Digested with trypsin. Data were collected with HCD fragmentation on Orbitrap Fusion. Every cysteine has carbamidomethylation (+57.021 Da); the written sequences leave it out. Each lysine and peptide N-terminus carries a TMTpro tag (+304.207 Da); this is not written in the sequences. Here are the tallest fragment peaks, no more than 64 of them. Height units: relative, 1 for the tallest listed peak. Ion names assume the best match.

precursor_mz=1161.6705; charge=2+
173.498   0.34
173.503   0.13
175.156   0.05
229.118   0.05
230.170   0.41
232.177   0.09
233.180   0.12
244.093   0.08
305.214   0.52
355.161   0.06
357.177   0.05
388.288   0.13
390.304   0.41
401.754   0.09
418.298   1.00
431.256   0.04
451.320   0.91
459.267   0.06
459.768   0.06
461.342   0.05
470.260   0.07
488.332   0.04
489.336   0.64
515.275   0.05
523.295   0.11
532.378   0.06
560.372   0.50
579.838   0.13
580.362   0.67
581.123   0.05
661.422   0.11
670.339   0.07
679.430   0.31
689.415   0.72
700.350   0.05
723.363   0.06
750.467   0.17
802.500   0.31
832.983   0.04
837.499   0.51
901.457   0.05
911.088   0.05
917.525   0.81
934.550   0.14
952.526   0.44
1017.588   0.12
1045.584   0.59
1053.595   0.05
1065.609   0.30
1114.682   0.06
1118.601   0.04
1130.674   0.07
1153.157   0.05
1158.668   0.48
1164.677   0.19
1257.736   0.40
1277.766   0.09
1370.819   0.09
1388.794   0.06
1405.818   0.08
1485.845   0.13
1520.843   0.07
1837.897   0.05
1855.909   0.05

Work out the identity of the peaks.
451.32 (y(1)), 580.36 (y(2)), 679.43 (y(3)), 750.47 (y(4)), 837.50 (y(5)), 952.53 (y(6)), 1065.61 (y(7)), 1164.68 (y(8)), 1277.77 (y(9)), 1405.82 (y(10)), 1520.84 (y(11)), 418.30 (b(1)), 489.34 (b(2)), 560.37 (b(3)), 689.42 (b(4)), 802.50 (b(5)), 917.53 (b(6)), 1045.58 (b(7)), 1158.67 (b(8)), 1257.74 (b(9)), 1370.82 (b(10)), 1485.85 (b(11)), 661.42 (y(3)-18), 1388.79 (y(10)-17), 390.30 (a(1)), 461.34 (a(2)), 532.38 (a(3)), 1017.59 (a(7)), 1130.67 (a(8)), 1153.16 (prec-17^2), 229.12 (internal LD), 244.09 (internal DQ), 357.18 (internal LDQ), 470.26 (internal LDQL), 305.21 (whole tag)

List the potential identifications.
#1 LAAELDQLVIDSAVEK | high, 99%

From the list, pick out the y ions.
y1, y2, y3, y4, y5, y6, y7, y8, y9, y10 and y11.